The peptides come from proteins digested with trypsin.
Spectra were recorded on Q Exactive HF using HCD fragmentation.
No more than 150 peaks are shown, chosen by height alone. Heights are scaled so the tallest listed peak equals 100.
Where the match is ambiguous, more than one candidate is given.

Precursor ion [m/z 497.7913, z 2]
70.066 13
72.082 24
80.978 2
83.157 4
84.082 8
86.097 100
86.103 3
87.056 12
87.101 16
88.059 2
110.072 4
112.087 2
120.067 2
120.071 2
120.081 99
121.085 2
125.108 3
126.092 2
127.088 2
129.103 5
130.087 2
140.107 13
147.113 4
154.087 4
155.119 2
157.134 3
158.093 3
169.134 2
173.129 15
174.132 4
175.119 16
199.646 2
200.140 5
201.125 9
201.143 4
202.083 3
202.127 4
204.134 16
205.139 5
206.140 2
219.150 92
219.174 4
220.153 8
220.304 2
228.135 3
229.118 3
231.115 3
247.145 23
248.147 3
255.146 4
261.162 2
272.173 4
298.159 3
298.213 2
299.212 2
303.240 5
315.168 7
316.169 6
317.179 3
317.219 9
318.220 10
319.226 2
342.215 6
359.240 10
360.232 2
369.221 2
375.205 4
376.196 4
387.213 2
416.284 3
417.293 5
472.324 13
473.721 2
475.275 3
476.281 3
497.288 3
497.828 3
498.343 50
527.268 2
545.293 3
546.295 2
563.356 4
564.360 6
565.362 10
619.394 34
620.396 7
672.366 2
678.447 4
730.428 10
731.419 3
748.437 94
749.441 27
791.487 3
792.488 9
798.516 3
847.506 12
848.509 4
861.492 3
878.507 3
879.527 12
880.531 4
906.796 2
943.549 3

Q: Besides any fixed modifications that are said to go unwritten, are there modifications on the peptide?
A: Yes, namely propionylation on K6.

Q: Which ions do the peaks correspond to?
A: 175.119 = y1 +R | 359.240 = y2 +K[+56.0262] | 472.324 = y3 +L | 619.394 = y4 +F | 748.437 = y5 +E | 847.506 = y6 +V | 247.145 = b2 +FV | 158.093 = y1-NH3 | 342.215 = y2-NH3 | 730.428 = y5-H2O | 219.150 = a2 | 201.125 = VE-CO internal | 229.118 = VE internal | 261.162 = FL internal | 298.213 = LK[+56.0262] internal | 72.082 = V immonium | 86.097 = L/I immonium | 112.087 = R-NH3 immonium | 120.081 = F immonium | 87.101 = L/I immonium iso1 | 121.085 = F immonium iso1 | 220.153 = a2 iso1 | 248.147 = b2 iso1 | 620.396 = y4 iso1 | 749.441 = y5 iso1 | 848.509 = y6 iso1

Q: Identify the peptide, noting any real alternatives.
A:
1) FVEFLK[+56.0262]R (prob. 0.90)

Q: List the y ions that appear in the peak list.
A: y1, y2, y3, y4, y5 and y6.